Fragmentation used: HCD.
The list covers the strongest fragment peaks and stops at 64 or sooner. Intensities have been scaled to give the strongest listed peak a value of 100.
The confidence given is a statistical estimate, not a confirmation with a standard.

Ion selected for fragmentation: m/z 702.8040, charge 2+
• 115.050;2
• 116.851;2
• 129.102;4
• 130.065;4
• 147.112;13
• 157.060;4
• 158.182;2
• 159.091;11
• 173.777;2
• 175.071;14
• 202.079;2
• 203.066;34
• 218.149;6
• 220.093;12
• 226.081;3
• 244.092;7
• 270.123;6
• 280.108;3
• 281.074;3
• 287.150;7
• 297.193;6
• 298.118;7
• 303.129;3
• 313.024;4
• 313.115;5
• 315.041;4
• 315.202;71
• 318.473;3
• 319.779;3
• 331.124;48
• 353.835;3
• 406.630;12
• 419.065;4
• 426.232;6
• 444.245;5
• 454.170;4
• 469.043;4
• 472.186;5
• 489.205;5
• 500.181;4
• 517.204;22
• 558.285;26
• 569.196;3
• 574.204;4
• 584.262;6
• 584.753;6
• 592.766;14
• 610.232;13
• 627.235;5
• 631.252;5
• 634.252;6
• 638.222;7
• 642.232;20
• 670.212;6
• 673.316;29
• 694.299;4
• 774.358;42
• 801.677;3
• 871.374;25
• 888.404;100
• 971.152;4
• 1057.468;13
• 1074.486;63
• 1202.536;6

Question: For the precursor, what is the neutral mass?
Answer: It is 1403.593 Da, since (m/z − 1.00728) × 2 gives that value.

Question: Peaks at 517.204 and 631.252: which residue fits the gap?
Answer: The difference is 114.048, which corresponds to asparagine (N), residue mass 114.043.

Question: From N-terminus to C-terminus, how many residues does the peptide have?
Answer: Its length is 12 residues.

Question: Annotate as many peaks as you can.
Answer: 129.10 -> y1-H2O; 147.11 -> y1; 159.09 -> imm(W); 175.07 -> a2; 203.07 -> b2; 218.15 -> y2; 244.09 -> int(DQ); 297.19 -> y3-H2O; 303.13 -> a3; 313.12 -> b3-H2O; 315.20 -> y3; 331.12 -> b3; 426.23 -> y4-H2O; 444.25 -> y4; 489.21 -> a4; 500.18 -> b4-NH3; 517.20 -> b4; 558.29 -> y5; 592.77 -> y10-H2O^2; 631.25 -> b5; 673.32 -> y6; 774.36 -> y7; 871.37 -> y8-NH3; 888.40 -> y8; 1074.49 -> y9; 1202.54 -> y10

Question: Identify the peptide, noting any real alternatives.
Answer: SDQWNTDNEPAK
Probability correct: 0.99

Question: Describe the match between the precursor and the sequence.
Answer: Referenced to the computed m/z of 702.8049, the error is -1.3 ppm.

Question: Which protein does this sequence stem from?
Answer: Ephexin-1 (NGEF, Q8N5V2), residues 18 to 29.